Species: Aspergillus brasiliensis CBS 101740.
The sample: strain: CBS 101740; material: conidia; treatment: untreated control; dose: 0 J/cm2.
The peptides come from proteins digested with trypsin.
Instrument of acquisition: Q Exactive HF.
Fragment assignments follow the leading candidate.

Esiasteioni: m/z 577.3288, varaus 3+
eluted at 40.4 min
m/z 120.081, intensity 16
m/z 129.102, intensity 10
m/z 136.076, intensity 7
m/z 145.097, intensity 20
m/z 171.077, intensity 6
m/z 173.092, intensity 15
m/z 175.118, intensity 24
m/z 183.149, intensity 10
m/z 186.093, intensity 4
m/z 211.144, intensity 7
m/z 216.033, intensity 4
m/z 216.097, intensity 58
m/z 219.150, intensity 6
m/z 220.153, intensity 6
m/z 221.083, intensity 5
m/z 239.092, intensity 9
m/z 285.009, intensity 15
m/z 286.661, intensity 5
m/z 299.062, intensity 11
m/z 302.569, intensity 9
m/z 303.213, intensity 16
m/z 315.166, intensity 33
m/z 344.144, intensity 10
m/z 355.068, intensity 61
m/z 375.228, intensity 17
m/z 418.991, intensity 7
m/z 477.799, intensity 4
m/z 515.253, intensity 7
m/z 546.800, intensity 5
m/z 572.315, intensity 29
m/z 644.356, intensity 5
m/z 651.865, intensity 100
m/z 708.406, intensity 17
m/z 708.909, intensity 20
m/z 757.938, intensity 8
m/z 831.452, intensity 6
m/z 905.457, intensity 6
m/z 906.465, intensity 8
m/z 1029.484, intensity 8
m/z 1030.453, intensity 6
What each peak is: 175.118 -> y1 +R, 375.228 -> y6^2, 546.800 -> y9^2 +VED, 651.865 -> y11^2 +PI, 708.406 -> y12^2 +I, 757.938 -> y13^2 +V, 216.097 -> b2 +TN, 315.166 -> b3 +V, 183.149 -> int. IP-CO, 211.144 -> int. IP, 344.144 -> int. VED, 708.909 -> y12^2 iso1
What it could be: {"TNVIPIVEDARHPLR": "very likely"}
Modified residues: none | Precursor error: +0.6 ppm | Matched intensity: 50% | From protein: rRNA 2'-O-methyltransferase fibrillarin (ASPBRDRAFT_39489, A0A1L9URY4) | Organism: Aspergillus brasiliensis | Precursor neutral mass: 1728.965 Da